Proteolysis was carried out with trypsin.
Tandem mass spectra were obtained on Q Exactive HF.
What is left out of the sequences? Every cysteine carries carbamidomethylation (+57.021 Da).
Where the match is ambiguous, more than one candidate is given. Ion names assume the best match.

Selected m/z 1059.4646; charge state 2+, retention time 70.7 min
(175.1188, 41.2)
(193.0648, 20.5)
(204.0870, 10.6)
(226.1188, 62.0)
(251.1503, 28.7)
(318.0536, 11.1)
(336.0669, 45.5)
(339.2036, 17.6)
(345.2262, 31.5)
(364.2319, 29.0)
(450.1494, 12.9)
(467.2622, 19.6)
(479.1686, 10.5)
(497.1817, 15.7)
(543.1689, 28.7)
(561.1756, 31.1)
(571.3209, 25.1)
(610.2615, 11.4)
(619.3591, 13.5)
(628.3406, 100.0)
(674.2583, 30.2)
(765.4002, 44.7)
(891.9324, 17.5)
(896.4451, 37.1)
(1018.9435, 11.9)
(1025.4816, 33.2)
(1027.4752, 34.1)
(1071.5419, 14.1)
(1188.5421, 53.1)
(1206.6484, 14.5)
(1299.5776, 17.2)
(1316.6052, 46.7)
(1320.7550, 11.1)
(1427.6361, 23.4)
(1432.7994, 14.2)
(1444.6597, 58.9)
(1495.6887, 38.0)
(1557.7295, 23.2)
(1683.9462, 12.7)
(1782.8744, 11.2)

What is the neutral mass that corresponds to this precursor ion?
2116.915 Da = 2 × (m/z − 1.00728).

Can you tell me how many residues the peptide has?
17 amino acid residues.

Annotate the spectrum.
175.12 [y1]; 345.23 [y3]; 571.32 [y5]; 628.34 [y6]; 765.40 [y7]; 896.45 [y8]; 1025.48 [y9]; 1188.54 [y10]; 1316.61 [y11]; 1444.66 [y12]; 1557.73 [y13]; 1782.87 [y15]; 891.93 [y15^2]; 336.07 [b2]; 561.18 [b4]; 674.26 [b5]; 1299.58 [y11-NH3]; 1427.64 [y12-NH3]; 318.05 [b2-H2O]; 497.18 [b4-CH4SO]; 543.17 [b4-H2O]; 610.26 [b5-CH4SO]; 226.12 [internal PQ]; 339.20 [internal PQL]; 467.26 [internal PQLQ]

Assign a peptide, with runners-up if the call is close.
{"(fo)-M(ox)CPQLQQYEMHGPEGLR": 0.90}